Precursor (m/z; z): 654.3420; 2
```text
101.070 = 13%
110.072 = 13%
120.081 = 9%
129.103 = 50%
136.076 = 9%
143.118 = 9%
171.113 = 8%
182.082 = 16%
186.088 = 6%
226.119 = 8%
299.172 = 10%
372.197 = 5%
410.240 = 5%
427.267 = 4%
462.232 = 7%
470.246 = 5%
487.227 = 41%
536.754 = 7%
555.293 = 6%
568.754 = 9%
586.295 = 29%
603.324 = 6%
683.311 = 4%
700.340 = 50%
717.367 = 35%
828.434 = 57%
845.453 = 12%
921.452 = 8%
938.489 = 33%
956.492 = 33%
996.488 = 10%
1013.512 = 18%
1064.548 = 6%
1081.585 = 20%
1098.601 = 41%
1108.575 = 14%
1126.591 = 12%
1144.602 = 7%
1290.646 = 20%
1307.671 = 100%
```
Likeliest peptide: RSQDVNKQGLY - 99%
Calculated monoisotopic mass: 1306.6630 Da
Error: +5.0 ppm
Explained intensity: 72%
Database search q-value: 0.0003
Protein's organism: Homo sapiens
Neutral mass: 1306.669 Da
Residues whose order the peaks leave open: R1-S2
Labelled peaks: 101.070 is imm. Q | 136.076 is imm. Y | 143.118 is int. GL-CO | 171.113 is int. GL | 182.082 is y1 | 186.088 is int. QG | 299.172 is int. QGL | 372.197 is b3 | 427.267 is int. KQGL | 462.232 is y4-H2O | 487.227 is b4 | 555.293 is b10-NH3^2+ | 586.295 is b5 | 683.311 is b6-NH3 | 700.340 is b6 | 828.434 is b7 | 938.489 is b8-H2O | 956.492 is b8 | 996.488 is b9-NH3 | 1013.512 is b9 | 1064.548 is y9 | 1098.601 is a10 | 1108.575 is b10-H2O | 1126.591 is b10 | 1307.671 is p

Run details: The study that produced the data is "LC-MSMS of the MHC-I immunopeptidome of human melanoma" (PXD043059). The biological source of the sample is Homo sapiens. Conditions of this sample: extract: MHC class I immunoprecipitated peptides. The samples were not digested with a protease. Data were collected on orbitrap.